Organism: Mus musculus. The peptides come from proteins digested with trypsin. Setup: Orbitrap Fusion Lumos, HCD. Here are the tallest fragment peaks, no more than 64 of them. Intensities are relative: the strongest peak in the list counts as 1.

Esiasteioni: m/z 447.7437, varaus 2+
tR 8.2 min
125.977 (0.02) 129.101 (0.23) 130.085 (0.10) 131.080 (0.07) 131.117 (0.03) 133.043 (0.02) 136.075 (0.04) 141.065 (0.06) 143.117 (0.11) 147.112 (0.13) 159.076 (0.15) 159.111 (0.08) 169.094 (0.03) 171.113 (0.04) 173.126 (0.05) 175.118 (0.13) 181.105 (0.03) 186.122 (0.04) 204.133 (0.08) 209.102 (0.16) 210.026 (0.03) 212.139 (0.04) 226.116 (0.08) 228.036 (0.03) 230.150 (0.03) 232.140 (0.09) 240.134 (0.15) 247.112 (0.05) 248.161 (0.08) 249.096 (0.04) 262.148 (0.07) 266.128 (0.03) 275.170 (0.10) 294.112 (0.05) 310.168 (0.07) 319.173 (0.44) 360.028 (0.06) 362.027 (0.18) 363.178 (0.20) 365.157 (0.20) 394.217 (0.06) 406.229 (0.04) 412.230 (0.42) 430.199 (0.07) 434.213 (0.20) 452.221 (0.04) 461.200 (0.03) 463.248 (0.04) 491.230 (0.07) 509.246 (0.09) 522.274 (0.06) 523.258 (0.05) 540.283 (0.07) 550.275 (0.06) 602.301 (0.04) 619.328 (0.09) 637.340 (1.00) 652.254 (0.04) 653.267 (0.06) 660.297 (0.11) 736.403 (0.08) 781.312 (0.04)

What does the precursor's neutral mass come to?
Take the m/z, subtract 1.00728, multiply what remains by 2, and you get 893.473 Da.

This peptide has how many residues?
Peptide length = 9 residues.

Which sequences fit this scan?
ASVPQHAGK (secure)

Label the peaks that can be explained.
129.10 → y1-H2O
130.09 → y1-NH3
131.08 → a2
141.07 → b2-H2O
147.11 → y1
159.08 → b2
186.12 → y2-H2O
204.13 → y2
209.10 → int(HA)
226.12 → int(PQ)
230.15 → a3
240.13 → b3-H2O
275.17 → y3
319.17 → y6^2
363.18 → int(PQH)
394.22 → y4-H2O
412.23 → y4
434.21 → int(PQHA)
491.23 → int(PQHAG)
523.26 → y5-NH3
540.28 → y5
602.30 → b6-H2O
637.34 → y6
736.40 → y7

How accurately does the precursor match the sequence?
The theoretical m/z is 447.7432, which gives an error of +1.0 ppm.

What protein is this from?
Nucleolar and coiled-body phosphoprotein 1 (Nolc1, E9Q5C9), residues 115 to 123.